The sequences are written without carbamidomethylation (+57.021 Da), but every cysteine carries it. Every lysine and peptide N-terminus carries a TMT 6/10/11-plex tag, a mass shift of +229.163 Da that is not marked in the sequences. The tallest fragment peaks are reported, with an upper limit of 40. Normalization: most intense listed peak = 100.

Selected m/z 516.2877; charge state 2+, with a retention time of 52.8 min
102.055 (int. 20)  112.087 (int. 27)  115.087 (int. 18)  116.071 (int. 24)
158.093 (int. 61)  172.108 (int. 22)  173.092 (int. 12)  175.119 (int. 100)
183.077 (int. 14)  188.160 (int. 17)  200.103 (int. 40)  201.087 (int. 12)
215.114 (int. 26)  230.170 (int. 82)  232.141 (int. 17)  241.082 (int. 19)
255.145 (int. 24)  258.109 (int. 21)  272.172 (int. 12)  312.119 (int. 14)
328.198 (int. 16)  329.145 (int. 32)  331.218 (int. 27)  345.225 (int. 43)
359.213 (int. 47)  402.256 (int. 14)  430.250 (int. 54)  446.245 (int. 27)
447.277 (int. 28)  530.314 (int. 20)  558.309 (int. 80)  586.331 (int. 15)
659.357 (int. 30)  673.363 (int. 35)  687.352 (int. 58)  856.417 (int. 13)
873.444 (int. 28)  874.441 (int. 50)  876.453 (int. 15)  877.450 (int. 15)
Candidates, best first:
  EAQELGR - 99%
Mods: only the fixed ones; Elemental formula: C40[13C]4H75N12[15N]O15; Calculated monoisotopic mass: 1030.5610 Da; Precursor error: -0.2 ppm; Intensity explained: 71%; Bonds covered: 6 of 6; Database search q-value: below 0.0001; Protein: Proteasome subunit beta (Prosbeta5, Q9NHX7); Residues: 224-230; Observed mass: 1030.561 Da; Stretches of unproven order: none
Fragment matches:
mz,ion
102.055,imm(E)
112.087,imm(R-17)
158.093,y1-17
172.108,int. AQ-28
175.119,y1
200.103,int. AQ
215.114,y2-17
230.170,whole tag
232.141,y2
258.109,int. QE
328.198,y3-17
329.145,int. AQE
331.218,a1
345.225,y3
359.213,b1
402.256,a2
430.250,b2
530.314,a3
558.309,b3
659.357,a4
673.363,y6
687.352,b4

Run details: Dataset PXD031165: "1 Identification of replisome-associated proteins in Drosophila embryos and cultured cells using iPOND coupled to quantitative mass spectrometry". Material from Drosophila melanogaster was analysed. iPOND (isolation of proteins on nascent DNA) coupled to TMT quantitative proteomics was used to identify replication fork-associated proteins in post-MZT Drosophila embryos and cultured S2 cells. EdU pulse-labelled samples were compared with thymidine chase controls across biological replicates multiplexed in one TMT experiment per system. Sample details: material: whole embryos; time: 3-5 h after egg laying (post-MZT); extract: iPOND streptavidin pull-down of EdU-labelled nascent chromatin; multiplexed conditions: EdU pulse and thymidine chase replicates. For digestion, trypsin was used. Fragmentation method: HCD.